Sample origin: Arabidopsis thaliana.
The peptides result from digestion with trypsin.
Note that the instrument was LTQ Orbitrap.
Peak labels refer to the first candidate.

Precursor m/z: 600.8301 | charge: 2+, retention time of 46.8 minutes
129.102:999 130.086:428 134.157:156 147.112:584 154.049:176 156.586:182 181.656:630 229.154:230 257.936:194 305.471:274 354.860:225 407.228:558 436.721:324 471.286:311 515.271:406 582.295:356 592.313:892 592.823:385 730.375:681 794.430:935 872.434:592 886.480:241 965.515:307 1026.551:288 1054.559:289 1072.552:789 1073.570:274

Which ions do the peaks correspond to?
y1-18 129.102; y1-17 130.086; y1 147.112; y3 407.228; b3 471.286; precursor-17^2+ 592.313; y6 730.375; b6 794.430; y7 886.480; a8 1026.551; b8 1054.559; y8 1072.552

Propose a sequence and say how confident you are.
  KWRPPEPYK [confident]

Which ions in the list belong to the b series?
b3, b6 and b8.

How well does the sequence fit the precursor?
The computed m/z is 600.8298; the error is therefore +0.4 ppm.